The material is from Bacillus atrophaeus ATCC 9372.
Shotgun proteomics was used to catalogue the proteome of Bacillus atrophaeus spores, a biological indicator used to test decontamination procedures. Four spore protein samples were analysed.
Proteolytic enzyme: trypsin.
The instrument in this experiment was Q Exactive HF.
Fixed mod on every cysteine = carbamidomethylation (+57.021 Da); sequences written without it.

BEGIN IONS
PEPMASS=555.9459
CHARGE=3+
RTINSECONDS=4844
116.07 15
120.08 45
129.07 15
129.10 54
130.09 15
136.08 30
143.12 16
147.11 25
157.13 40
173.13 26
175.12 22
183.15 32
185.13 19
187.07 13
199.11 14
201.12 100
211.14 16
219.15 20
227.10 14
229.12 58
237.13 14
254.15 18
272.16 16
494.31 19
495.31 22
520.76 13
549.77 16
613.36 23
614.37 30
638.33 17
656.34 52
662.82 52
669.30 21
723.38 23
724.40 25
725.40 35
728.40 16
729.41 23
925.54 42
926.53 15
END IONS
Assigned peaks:
  147.11 y1 +K
  656.34 y7
  549.77 y11(2+)
  662.82 y13(2+) +PE
  229.12 b2 +DL
  129.10 y1-H2O
  130.09 y1-NH3
  638.33 y7-H2O
  201.12 a2
  669.30 PEGFTH internal
  120.08 imm. F
Ranked matches:
- DLLPEGFTHPGSPNGK, probability 90%
Monoisotopic mass: 1664.8158 Da | Error: +0.0 ppm | Protein: Isoleucine--tRNA ligase (ileS, A0ABM5LW45) | Residues: 501-516 | Species: Bacillus atrophaeus | Residues whose order the peaks leave open: D1-L2, P4-E5, G6-H9, P10-G15